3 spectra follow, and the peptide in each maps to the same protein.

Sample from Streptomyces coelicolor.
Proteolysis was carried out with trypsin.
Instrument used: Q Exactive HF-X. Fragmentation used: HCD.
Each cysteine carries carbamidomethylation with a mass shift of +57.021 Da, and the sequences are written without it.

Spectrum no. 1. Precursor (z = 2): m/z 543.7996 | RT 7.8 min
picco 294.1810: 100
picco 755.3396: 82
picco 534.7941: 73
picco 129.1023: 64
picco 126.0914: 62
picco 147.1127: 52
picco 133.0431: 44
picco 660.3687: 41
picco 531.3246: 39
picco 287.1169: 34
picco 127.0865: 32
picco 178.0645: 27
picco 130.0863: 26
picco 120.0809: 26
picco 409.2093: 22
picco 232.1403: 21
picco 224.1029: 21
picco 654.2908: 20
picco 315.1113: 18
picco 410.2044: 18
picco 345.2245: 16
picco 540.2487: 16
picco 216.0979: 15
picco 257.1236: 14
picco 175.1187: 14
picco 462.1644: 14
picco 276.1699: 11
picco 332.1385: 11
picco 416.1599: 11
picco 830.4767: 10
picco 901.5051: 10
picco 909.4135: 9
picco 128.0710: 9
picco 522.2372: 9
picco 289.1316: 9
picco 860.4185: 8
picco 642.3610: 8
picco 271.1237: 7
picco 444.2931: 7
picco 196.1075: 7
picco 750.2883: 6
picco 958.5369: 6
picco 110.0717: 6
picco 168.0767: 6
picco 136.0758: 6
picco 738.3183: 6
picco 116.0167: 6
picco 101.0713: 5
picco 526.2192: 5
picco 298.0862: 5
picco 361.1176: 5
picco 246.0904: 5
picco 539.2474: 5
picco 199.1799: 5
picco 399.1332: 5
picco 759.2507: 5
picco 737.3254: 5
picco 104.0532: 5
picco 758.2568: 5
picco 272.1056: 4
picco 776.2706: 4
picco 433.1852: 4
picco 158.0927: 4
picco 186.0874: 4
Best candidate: QGAK(ac)ESVIGR
Assignment confidence: near certain, 99%
Competing matches: none in contention
Assignments:
picco 294.1810: 100 "n/a"
picco 755.3396: 82 "n/a"
picco 534.7941: 73 "prec-H2O^2"
picco 129.1023: 64 "n/a"
picco 126.0914: 62 "K(ac)-NH3 immonium"
picco 147.1127: 52 "n/a"
picco 133.0431: 44 "n/a"
picco 660.3687: 41 "y(6)"
picco 531.3246: 39 "y(5)"
picco 287.1169: 34 "n/a"
picco 127.0865: 32 "n/a"
picco 178.0645: 27 "n/a"
picco 130.0863: 26 "n/a"
picco 120.0809: 26 "n/a"
picco 409.2093: 22 "n/a"
picco 232.1403: 21 "y(2)"
picco 224.1029: 21 "n/a"
picco 654.2908: 20 "n/a"
picco 315.1113: 18 "n/a"
picco 410.2044: 18 "b(4)-NH3"
picco 345.2245: 16 "y(3)"
picco 540.2487: 16 "n/a"
picco 216.0979: 15 "n/a"
picco 257.1236: 14 "b(3)"
picco 175.1187: 14 "y(1)"
picco 462.1644: 14 "n/a"
picco 276.1699: 11 "n/a"
picco 332.1385: 11 "n/a"
picco 416.1599: 11 "n/a"
picco 830.4767: 10 "y(7)"
picco 901.5051: 10 "y(8)"
picco 909.4135: 9 "n/a"
picco 128.0710: 9 "n/a"
picco 522.2372: 9 "n/a"
picco 289.1316: 9 "n/a"
picco 860.4185: 8 "n/a"
picco 642.3610: 8 "y(6)-H2O"
picco 271.1237: 7 "n/a"
picco 444.2931: 7 "y(4)"
picco 196.1075: 7 "n/a"
picco 750.2883: 6 "n/a"
picco 958.5369: 6 "y(9)"
picco 110.0717: 6 "n/a"
picco 168.0767: 6 "b(2)-H2O"
picco 136.0758: 6 "n/a"
picco 738.3183: 6 "n/a"
picco 116.0167: 6 "n/a"
picco 101.0713: 5 "a(1)"
picco 526.2192: 5 "n/a"
picco 298.0862: 5 "n/a"
picco 361.1176: 5 "n/a"
picco 246.0904: 5 "n/a"
picco 539.2474: 5 "b(5)-NH3"
picco 199.1799: 5 "n/a"
picco 399.1332: 5 "n/a"
picco 759.2507: 5 "n/a"
picco 737.3254: 5 "n/a"
picco 104.0532: 5 "n/a"
picco 758.2568: 5 "n/a"
picco 272.1056: 4 "n/a"
picco 776.2706: 4 "n/a"
picco 433.1852: 4 "n/a"
picco 158.0927: 4 "a(2)"
picco 186.0874: 4 "b(2)"

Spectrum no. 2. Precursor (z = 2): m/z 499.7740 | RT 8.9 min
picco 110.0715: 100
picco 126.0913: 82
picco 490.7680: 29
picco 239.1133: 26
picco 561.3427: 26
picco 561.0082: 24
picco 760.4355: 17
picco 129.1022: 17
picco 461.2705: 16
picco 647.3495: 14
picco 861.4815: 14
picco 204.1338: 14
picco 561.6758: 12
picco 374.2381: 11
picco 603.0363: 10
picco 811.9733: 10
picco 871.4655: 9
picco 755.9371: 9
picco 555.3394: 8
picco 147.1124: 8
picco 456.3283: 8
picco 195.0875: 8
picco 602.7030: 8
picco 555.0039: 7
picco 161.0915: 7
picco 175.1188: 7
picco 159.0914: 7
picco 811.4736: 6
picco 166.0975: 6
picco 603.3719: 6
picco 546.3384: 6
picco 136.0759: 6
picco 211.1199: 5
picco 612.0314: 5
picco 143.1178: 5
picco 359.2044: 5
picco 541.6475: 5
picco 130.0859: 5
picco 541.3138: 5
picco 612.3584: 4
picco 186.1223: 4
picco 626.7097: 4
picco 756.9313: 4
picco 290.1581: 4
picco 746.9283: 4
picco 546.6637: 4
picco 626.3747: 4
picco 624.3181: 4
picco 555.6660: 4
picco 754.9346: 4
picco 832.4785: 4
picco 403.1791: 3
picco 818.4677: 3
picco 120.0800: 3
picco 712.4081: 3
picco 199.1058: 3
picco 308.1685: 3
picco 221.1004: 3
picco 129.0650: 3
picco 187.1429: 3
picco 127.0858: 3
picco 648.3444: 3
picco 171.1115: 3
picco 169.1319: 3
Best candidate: HTLWSK(ac)GK
Assignment confidence: near certain, 99%
Competing matches: none in contention
Assignments:
picco 110.0715: 100 "H immonium"
picco 126.0913: 82 "K(ac)-NH3 immonium"
picco 490.7680: 29 "prec-H2O^2"
picco 239.1133: 26 "b(2)"
picco 561.3427: 26 "n/a"
picco 561.0082: 24 "n/a"
picco 760.4355: 17 "y(6)"
picco 129.1022: 17 "y(1)-H2O"
picco 461.2705: 16 "y(4)"
picco 647.3495: 14 "y(5)"
picco 861.4815: 14 "y(7)"
picco 204.1338: 14 "y(2)"
picco 561.6758: 12 "n/a"
picco 374.2381: 11 "y(3)"
picco 603.0363: 10 "n/a"
picco 811.9733: 10 "n/a"
picco 871.4655: 9 "n/a"
picco 755.9371: 9 "n/a"
picco 555.3394: 8 "n/a"
picco 147.1124: 8 "y(1)"
picco 456.3283: 8 "n/a"
picco 195.0875: 8 "n/a"
picco 602.7030: 8 "n/a"
picco 555.0039: 7 "n/a"
picco 161.0915: 7 "n/a"
picco 175.1188: 7 "n/a"
picco 159.0914: 7 "W immonium"
picco 811.4736: 6 "n/a"
picco 166.0975: 6 "n/a"
picco 603.3719: 6 "n/a"
picco 546.3384: 6 "n/a"
picco 136.0759: 6 "n/a"
picco 211.1199: 5 "a(2)"
picco 612.0314: 5 "n/a"
picco 143.1178: 5 "K(ac) immonium"
picco 359.2044: 5 "n/a"
picco 541.6475: 5 "n/a"
picco 130.0859: 5 "y(1)-NH3"
picco 541.3138: 5 "n/a"
picco 612.3584: 4 "n/a"
picco 186.1223: 4 "y(2)-H2O"
picco 626.7097: 4 "n/a"
picco 756.9313: 4 "n/a"
picco 290.1581: 4 "n/a"
picco 746.9283: 4 "n/a"
picco 546.6637: 4 "n/a"
picco 626.3747: 4 "n/a"
picco 624.3181: 4 "n/a"
picco 555.6660: 4 "n/a"
picco 754.9346: 4 "n/a"
picco 832.4785: 4 "n/a"
picco 403.1791: 3 "n/a"
picco 818.4677: 3 "n/a"
picco 120.0800: 3 "n/a"
picco 712.4081: 3 "n/a"
picco 199.1058: 3 "n/a"
picco 308.1685: 3 "n/a"
picco 221.1004: 3 "b(2)-H2O"
picco 129.0650: 3 "n/a"
picco 187.1429: 3 "n/a"
picco 127.0858: 3 "n/a"
picco 648.3444: 3 "n/a"
picco 171.1115: 3 "n/a"
picco 169.1319: 3 "n/a"

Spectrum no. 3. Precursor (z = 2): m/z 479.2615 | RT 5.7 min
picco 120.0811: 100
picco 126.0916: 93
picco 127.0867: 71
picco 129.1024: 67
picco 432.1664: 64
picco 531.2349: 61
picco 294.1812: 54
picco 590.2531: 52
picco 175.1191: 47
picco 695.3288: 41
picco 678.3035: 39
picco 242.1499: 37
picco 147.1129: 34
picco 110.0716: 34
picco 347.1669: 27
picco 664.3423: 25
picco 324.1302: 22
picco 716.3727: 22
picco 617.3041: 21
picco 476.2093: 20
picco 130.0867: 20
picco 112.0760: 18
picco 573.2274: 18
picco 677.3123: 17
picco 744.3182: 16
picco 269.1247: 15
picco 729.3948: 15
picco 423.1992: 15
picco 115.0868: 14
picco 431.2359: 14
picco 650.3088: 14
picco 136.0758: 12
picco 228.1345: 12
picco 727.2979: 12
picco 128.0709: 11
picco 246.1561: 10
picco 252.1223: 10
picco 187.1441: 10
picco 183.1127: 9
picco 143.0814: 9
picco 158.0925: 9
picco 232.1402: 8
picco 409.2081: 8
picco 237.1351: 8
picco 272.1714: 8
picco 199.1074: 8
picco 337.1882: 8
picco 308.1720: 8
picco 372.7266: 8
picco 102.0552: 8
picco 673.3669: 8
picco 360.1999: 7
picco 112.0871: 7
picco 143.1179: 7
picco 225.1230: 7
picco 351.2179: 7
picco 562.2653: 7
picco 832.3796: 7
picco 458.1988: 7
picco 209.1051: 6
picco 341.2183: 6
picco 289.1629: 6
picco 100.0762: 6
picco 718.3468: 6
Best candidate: AK(ac)VHADFK
Assignment confidence: near certain, 98%
Competing matches: none in contention
Assignments:
picco 120.0811: 100 "F immonium"
picco 126.0916: 93 "K(ac)-NH3 immonium"
picco 127.0867: 71 "n/a"
picco 129.1024: 67 "y(1)-H2O"
picco 432.1664: 64 "n/a"
picco 531.2349: 61 "n/a"
picco 294.1812: 54 "y(2)"
picco 590.2531: 52 "n/a"
picco 175.1191: 47 "n/a"
picco 695.3288: 41 "n/a"
picco 678.3035: 39 "n/a"
picco 242.1499: 37 "b(2)"
picco 147.1129: 34 "y(1)"
picco 110.0716: 34 "H immonium"
picco 347.1669: 27 "n/a"
picco 664.3423: 25 "b(6)"
picco 324.1302: 22 "internal HAD"
picco 716.3727: 22 "y(6)"
picco 617.3041: 21 "y(5)"
picco 476.2093: 20 "n/a"
picco 130.0867: 20 "y(1)-NH3"
picco 112.0760: 18 "n/a"
picco 573.2274: 18 "n/a"
picco 677.3123: 17 "n/a"
picco 744.3182: 16 "n/a"
picco 269.1247: 15 "n/a"
picco 729.3948: 15 "n/a"
picco 423.1992: 15 "internal VHAD"
picco 115.0868: 14 "n/a"
picco 431.2359: 14 "n/a"
picco 650.3088: 14 "n/a"
picco 136.0758: 12 "n/a"
picco 228.1345: 12 "n/a"
picco 727.2979: 12 "n/a"
picco 128.0709: 11 "n/a"
picco 246.1561: 10 "n/a"
picco 252.1223: 10 "n/a"
picco 187.1441: 10 "n/a"
picco 183.1127: 9 "n/a"
picco 143.0814: 9 "n/a"
picco 158.0925: 9 "n/a"
picco 232.1402: 8 "n/a"
picco 409.2081: 8 "y(3)"
picco 237.1351: 8 "n/a"
picco 272.1714: 8 "n/a"
picco 199.1074: 8 "n/a"
picco 337.1882: 8 "n/a"
picco 308.1720: 8 "internal VHA"
picco 372.7266: 8 "n/a"
picco 102.0552: 8 "n/a"
picco 673.3669: 8 "n/a"
picco 360.1999: 7 "n/a"
picco 112.0871: 7 "n/a"
picco 143.1179: 7 "K(ac) immonium"
picco 225.1230: 7 "b(2)-NH3"
picco 351.2179: 7 "n/a"
picco 562.2653: 7 "n/a"
picco 832.3796: 7 "n/a"
picco 458.1988: 7 "n/a"
picco 209.1051: 6 "n/a"
picco 341.2183: 6 "b(3)"
picco 289.1629: 6 "n/a"
picco 100.0762: 6 "n/a"
picco 718.3468: 6 "n/a"

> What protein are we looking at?
Cytochrome bc1 complex Rieske iron-sulfur subunit (qcrA, Q9X807).

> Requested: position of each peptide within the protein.
AKVHADFK (144-151), QGAKESVIGR (152-161), HTLWSKGK (197-204).

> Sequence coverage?
7% of the sequence (26 out of 353 residues).